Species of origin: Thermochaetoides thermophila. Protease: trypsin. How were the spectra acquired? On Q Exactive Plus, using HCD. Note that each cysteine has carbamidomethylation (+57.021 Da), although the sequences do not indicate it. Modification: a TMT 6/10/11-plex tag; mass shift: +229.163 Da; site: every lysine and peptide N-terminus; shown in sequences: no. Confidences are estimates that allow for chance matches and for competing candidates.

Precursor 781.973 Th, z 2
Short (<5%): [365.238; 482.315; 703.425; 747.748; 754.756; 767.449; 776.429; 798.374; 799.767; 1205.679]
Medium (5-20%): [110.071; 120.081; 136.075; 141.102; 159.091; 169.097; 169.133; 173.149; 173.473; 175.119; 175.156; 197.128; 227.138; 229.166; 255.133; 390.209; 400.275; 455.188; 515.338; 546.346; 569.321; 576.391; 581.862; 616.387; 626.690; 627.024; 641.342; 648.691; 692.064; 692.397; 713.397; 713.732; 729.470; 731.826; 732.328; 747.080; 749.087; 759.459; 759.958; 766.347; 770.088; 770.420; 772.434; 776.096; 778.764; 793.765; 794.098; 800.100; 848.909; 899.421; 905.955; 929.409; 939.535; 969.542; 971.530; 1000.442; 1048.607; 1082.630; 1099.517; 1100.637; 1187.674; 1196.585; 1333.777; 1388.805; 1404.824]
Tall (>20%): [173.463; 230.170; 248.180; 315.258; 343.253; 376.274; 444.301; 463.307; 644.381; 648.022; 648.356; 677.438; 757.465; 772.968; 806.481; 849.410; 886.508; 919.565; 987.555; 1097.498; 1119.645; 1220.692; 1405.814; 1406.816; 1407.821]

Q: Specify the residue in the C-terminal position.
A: Residue: lysine (K).

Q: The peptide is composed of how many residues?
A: 10 residues long.

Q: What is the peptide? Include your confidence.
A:
  LTAEIETLSK | 99%

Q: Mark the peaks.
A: cleaved tag = 230.170, a1 = 315.258, b1 = 343.253, y1 = 376.274, b2 = 444.301, y2 = 463.307, b3 = 515.338, y3 = 576.391, a4 = 616.387, b4 = 644.381, y4 = 677.438, a5 = 729.470, b5 = 757.465, p-H2O 2+ = 772.968, y5 = 806.481, b6 = 886.508, y6 = 919.565, b7-H2O = 969.542, b7 = 987.555, y7 = 1048.607, b8-H2O = 1082.630, b8 = 1100.637, y8 = 1119.645, b9 = 1187.674, y9 = 1220.692

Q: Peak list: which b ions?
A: b1, b2, b3, b4, b5, b6, b7, b8 and b9.